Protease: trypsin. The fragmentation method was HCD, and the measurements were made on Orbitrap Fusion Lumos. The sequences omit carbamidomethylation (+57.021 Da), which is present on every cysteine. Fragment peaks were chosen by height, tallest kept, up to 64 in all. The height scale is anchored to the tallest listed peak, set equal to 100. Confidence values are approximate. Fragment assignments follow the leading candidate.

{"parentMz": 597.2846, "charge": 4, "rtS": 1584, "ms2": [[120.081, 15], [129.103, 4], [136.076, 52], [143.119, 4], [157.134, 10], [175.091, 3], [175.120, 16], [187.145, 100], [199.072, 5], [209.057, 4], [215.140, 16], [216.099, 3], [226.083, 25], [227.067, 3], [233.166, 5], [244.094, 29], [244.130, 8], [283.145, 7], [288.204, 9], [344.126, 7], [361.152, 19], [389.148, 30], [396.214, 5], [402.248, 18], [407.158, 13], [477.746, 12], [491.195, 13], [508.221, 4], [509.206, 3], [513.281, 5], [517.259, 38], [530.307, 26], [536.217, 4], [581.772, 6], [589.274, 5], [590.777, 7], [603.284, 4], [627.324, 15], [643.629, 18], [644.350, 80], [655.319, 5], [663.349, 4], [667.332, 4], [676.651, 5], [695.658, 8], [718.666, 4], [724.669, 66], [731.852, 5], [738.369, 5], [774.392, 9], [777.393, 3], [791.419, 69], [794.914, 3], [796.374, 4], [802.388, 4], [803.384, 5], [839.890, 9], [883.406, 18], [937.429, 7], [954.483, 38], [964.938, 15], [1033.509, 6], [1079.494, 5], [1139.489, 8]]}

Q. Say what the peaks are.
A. a2 at 187.145, y19 3+ at 724.669, immonium Y at 136.076, y8 2+ at 517.259, y16 3+ at 643.629, y15 2+ at 883.406, y1 at 175.120, b2 at 215.140, y16 2+ at 964.938, immonium F at 120.081, y14 2+ at 839.890, internal SGV at 244.130, y18 3+ at 695.658, y8 at 1033.509, y17 3+ at 676.651, y12 2+ at 731.852, y15 3+ at 589.274, y13 2+ at 796.374, y10 2+ at 603.284, y11 2+ at 667.332

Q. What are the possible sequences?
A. TISGVYSSEEKGDPEFEEARR
Match confidence: 0.99

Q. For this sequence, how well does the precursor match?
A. The calculated m/z comes out at 597.2844, for an error of +0.4 ppm.

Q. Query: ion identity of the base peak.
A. m/z 187.145 is identified as a2, representing the first 2 residues (TI), charge 1+, minus CO.